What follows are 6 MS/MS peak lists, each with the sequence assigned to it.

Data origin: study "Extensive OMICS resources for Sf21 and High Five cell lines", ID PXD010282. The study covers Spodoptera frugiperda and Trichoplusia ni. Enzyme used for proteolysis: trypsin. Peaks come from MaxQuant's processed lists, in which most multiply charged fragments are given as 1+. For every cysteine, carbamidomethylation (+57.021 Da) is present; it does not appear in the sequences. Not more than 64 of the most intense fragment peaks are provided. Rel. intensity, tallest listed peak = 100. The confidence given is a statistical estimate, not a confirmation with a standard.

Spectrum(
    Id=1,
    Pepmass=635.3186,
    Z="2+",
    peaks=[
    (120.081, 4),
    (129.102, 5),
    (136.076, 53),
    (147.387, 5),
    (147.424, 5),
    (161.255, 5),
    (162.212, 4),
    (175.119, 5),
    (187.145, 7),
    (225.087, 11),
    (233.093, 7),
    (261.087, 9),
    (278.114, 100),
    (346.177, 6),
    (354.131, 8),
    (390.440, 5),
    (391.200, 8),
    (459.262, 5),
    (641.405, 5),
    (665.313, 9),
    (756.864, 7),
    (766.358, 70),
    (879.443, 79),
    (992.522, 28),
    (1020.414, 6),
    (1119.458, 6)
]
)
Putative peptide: YNIITENTSSK
Certainty: fairly high, 90%
Precursor mass error: -1.7 ppm
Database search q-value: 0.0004
Protein match: RWD domain-containing protein 2B (LOC113508350, A0A7E5X1R0)
Ions assigned: 278.114 b2 | 879.443 y8 | 766.358 y7 | 136.076 imm Y | 992.522 y9 | 665.313 y6 | 261.087 b2-NH3 | 391.200 b3 | 129.102 y1-H2O

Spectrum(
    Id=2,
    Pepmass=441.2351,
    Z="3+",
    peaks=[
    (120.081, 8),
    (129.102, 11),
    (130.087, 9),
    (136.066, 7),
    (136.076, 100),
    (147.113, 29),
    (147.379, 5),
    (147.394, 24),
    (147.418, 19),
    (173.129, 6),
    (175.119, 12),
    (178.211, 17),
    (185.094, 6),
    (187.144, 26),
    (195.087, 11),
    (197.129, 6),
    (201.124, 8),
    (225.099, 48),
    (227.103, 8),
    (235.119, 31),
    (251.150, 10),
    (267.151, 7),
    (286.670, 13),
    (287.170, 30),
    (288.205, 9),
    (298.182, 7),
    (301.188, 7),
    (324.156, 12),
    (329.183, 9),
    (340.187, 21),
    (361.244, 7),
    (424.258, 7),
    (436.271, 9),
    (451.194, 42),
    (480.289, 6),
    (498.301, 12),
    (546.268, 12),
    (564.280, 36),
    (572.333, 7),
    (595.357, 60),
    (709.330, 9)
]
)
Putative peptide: HSPELYPHTLK
Certainty: high, 99%
Precursor mass error: +0.6 ppm
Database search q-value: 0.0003
Ions assigned: 136.076 imm Y | 595.357 y5 | 225.099 b2 | 451.194 b4 | 564.280 b5 | 235.119 internal PH | 147.113 y1 | 340.187 internal PEL | 546.268 b5-H2O | 498.301 y4 | 129.102 y1-H2O | 709.330 b6-H2O | 130.087 y1-NH3 | 227.103 internal PE | 298.182 y5^2 | 361.244 y3 | 480.289 y4-H2O | 185.094 internal SP

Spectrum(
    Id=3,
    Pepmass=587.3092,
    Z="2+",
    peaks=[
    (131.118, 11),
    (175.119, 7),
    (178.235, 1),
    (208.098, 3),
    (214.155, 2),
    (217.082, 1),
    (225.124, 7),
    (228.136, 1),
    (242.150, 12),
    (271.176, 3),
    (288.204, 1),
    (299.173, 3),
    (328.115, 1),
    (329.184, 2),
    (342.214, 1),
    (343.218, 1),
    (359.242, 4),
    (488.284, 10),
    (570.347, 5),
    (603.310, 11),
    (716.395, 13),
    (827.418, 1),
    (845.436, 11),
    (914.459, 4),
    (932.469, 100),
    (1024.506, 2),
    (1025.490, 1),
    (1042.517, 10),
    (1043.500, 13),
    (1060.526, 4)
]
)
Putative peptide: LQSELDEALR
Certainty: high, 99%
Precursor mass error: +0.1 ppm
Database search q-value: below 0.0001
Protein match: Rac GTPase-activating protein 1-like (LOC113498709, A0A7E5W1X3)
Ions assigned: 932.469 y8 | 716.395 y6 | 1043.500 y9-NH3 | 242.150 b2 | 845.436 y7 | 603.310 y5 | 488.284 y4 | 1042.517 y9-H2O | 225.124 b2-NH3 | 175.119 y1 | 1060.526 y9 | 914.459 y8-H2O | 359.242 y3 | 271.176 y2-NH3 | 329.184 b3 | 214.155 a2 | 288.204 y2 | 342.214 y3-NH3 | 217.082 internal SE

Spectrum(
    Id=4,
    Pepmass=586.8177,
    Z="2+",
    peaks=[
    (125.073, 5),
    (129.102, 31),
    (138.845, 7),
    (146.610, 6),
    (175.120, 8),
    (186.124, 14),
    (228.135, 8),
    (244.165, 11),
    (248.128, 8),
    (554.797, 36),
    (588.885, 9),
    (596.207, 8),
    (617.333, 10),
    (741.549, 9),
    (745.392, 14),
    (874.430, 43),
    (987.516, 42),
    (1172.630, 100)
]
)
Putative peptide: GKLEQAELER
Certainty: high, 99%
Precursor mass error: +1.0 ppm
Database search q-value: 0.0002
Protein match: Peroxin-19 (LOC113502380, A0A7E5WH76)
Ions assigned: 1172.630 precursor | 874.430 y7 | 987.516 y8 | 745.392 y6 | 186.124 b2 | 617.333 y5 | 175.120 y1

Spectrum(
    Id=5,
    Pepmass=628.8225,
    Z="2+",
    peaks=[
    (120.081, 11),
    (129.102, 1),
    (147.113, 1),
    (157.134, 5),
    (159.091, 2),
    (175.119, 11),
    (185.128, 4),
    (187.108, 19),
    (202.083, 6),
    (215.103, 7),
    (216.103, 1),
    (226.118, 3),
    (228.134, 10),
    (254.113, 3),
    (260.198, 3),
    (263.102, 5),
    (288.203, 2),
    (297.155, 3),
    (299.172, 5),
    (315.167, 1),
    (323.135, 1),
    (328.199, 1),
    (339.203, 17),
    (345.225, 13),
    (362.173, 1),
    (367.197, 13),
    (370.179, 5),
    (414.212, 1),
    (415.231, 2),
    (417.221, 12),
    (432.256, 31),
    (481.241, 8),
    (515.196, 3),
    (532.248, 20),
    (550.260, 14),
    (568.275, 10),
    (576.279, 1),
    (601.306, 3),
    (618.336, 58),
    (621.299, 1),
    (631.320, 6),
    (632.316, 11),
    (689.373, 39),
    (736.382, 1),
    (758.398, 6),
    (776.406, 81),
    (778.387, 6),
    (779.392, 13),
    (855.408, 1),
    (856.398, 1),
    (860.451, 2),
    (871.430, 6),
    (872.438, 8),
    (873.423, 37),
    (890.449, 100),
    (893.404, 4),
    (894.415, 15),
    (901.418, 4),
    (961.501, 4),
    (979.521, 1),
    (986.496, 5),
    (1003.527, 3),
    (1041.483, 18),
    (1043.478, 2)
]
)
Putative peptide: [-17.0265]-QAALNSAWSGLR
Certainty: high, 99%
Precursor mass error: -0.4 ppm
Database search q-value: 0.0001
Protein match: Spectrin beta chain (LOC113495669, A0A7E5VQ84)
Ions assigned: 890.449 y8 | 776.406 y7 | 618.336 y5 | 689.373 y6 | 873.423 y8-NH3 | 432.256 y4 | 339.203 a4 | 894.415 b9-H2O | 550.260 b6-H2O | 367.197 b4 | 345.225 y3 | 175.119 y1 | 228.134 internal LN | 568.275 b6 | 872.438 y8-H2O | 481.241 b5 | 758.398 y7-H2O | 202.083 internal NS | 157.134 internal AL-CO | 299.172 internal ALN | 185.128 internal AL | 601.306 y5-NH3 | 226.118 a3 | 254.113 b3 | 1003.527 y9 | 297.155 internal LNS-H2O | 415.231 y4-NH3 | 159.091 imm W | 288.203 y2 | 621.299 b7-H2O | 328.199 y3-NH3 | 315.167 internal LNS

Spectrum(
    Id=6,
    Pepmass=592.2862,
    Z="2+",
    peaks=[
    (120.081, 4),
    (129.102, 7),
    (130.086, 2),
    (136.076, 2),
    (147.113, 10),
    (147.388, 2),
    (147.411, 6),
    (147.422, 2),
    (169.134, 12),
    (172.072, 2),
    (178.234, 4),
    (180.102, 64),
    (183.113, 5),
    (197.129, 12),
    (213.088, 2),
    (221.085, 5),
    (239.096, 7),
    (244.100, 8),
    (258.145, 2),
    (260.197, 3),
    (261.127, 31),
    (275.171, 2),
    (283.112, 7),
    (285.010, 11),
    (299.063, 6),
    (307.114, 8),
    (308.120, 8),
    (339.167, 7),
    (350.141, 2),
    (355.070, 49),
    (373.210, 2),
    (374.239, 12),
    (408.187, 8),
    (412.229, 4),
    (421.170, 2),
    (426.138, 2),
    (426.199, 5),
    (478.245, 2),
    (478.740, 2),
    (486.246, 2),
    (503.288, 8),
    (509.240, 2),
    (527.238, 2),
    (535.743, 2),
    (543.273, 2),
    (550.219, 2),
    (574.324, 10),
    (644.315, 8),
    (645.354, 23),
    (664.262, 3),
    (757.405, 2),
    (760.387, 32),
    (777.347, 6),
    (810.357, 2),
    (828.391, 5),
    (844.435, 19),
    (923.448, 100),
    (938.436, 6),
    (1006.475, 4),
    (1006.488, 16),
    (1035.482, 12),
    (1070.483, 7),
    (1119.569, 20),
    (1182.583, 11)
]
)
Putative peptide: LM[+15.9949]YDAAENIK
Certainty: high, 99%
Precursor mass error: -1.0 ppm
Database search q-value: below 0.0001
Protein match: Small ribosomal subunit protein uS9m (LOC113495099, A0A7E5VMG1)
Ions assigned: 923.448 y8 | 760.387 y7 | 261.127 b2 | 645.354 y6 | 1006.488 y9-CH4SO | 374.239 y3 | 197.129 b2-CH4SO | 147.113 y1 | 574.324 y5 | 503.288 y4 | 1070.483 y9 | 129.102 y1-H2O | 260.197 y2 | 535.743 y9^2 | 136.076 imm Y | 130.086 y1-NH3 | 527.238 y9-NH3^2 | 421.170 internal YDAA